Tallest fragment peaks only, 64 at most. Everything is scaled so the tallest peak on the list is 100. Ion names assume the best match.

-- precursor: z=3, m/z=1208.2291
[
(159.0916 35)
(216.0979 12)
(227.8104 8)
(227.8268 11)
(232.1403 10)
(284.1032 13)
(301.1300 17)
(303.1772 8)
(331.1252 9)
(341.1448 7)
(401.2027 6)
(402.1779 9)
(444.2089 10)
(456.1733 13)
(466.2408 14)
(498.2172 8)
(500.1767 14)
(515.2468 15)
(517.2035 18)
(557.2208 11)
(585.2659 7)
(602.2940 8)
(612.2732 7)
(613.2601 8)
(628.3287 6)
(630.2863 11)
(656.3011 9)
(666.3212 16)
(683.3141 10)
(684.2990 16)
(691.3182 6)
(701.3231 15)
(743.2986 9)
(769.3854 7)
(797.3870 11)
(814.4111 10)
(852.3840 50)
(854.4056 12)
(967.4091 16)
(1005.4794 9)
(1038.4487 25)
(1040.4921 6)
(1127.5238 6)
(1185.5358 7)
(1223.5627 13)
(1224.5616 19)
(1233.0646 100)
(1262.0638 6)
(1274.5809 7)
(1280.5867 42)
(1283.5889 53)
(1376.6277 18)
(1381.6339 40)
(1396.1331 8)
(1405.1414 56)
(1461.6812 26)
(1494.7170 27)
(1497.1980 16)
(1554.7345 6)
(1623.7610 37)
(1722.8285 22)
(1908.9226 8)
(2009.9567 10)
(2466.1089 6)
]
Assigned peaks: 232.1403 y2 +GR; 303.1772 y3 +A; 466.2408 y4 +Y; 666.3212 y6 +AE; 852.3840 y8 +GE; 967.4091 y9 +D; 1038.4487 y10 +A; 1223.5627 y12 +GK; 1280.5867 y13 +G; 1381.6339 y14 +T; 691.3182 y14^2; 1494.7170 y15 +L; 1623.7610 y16 +E; 1722.8285 y17 +V; 1908.9226 y18 +W; 2009.9567 y19 +T; 1005.4794 y19^2; 1127.5238 y21^2 +ED; 1233.0646 y23^2 +PN; 1283.5889 y24^2 +T; 1376.6277 y25^2 +W; 1405.1414 y26^2 +G; 1461.6812 y27^2 +L; 1497.1980 y28^2 +A; 301.1300 b2 +WN; 402.1779 b3 +T; 517.2035 b4 +D; 630.2863 b5 +L; 701.3231 b6 +A; 814.4111 b7 +L; 1224.5616 y23-NH3^2; 1274.5809 y24-H2O^2; 1396.1331 y26-H2O^2; 284.1032 b2-NH3; 500.1767 b4-NH3; 612.2732 b5-H2O; 613.2601 b5-NH3; 683.3141 b6-H2O; 684.2990 b6-NH3; 797.3870 b7-NH3; 854.4056 b8-NH3; 1040.4921 b9-NH3; 602.2940 a5; 216.0979 internal-NT; 331.1252 internal-NTD; 341.1448 internal-PNE; 401.2027 internal-TDLA; 444.2089 internal-NTDL; 456.1733 internal-PNED; 557.2208 internal-PNEDT; 743.2986 internal-PNEDTW; 159.0916 immonium W
What it could be:
1. WNTDLALGWTPNEDTWVELTGGKADGEAEYAGR - 0.99
Mods: none; Elemental formula: C160H232N42O55; Precursor error: +0.2 ppm; Intensity explained: 91%; Backbone bonds with an ion: 25 of 32

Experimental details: Protein digestion was performed with trypsin. Tandem mass spectra were obtained on Orbitrap Exploris 240.